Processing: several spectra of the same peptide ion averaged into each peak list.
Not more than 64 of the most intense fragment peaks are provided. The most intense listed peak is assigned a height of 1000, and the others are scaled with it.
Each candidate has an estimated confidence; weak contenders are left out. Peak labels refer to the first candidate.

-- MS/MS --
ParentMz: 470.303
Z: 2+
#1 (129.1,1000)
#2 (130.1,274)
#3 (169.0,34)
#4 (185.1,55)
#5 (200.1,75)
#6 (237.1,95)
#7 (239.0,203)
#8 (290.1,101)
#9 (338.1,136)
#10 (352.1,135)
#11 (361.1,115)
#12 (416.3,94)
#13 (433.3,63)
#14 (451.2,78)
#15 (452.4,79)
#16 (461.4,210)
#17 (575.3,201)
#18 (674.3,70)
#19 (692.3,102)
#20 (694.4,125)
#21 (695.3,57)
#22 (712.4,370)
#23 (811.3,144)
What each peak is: 129.1 [y1-H2O] | 200.1 [a2] | 290.1 [b5^2+] | 361.1 [y3] | 461.4 [prec-H2O^2+] | 575.3 [y5] | 674.3 [b6-H2O] | 692.3 [b6] | 694.4 [y6-H2O] | 712.4 [y6] | 811.3 [y7]
Candidates: {"KVHTILTK": 0.99}
Formula: C43H78N12O11
Intensity explained: 66%
Order taken from the database: T4-I5, T7-K8

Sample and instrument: Sample: Zea mays. Fragmentation | HCD. Fragment tolerance: 0.5 m/z.